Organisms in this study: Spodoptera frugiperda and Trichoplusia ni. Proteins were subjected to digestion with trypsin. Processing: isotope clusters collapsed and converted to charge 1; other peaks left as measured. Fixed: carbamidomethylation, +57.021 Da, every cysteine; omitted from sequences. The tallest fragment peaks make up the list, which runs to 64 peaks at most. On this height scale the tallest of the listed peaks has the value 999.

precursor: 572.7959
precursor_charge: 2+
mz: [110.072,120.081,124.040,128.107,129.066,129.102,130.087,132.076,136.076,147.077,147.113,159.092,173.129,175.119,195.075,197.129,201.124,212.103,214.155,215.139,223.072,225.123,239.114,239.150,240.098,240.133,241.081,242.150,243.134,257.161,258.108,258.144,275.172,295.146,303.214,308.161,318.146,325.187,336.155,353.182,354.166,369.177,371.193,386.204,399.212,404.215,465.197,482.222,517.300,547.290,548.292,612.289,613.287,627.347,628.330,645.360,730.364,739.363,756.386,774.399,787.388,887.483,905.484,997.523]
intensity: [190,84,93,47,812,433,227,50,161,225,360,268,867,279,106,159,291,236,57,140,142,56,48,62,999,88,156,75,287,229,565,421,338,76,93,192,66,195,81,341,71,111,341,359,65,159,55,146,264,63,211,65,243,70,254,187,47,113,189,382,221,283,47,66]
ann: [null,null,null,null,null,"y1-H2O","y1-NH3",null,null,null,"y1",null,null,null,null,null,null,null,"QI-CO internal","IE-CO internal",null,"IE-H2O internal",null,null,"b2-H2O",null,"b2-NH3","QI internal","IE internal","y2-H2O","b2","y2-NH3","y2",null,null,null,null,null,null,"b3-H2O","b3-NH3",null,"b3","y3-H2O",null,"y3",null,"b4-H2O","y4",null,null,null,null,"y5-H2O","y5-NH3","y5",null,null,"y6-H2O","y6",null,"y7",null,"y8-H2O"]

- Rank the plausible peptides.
  1. EQIEQLEQK (prob. 0.99)

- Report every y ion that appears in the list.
  y1, y2, y3, y4, y5, y6 and y7.

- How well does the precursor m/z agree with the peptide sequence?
  Error +0.1 ppm vs. calculated m/z 572.7959.

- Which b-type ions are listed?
  b2 and b3.

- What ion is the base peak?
  The identity of the m/z 240.098 peak is b2-H2O: the first 2 residues (EQ), charge 1+ after loss of water.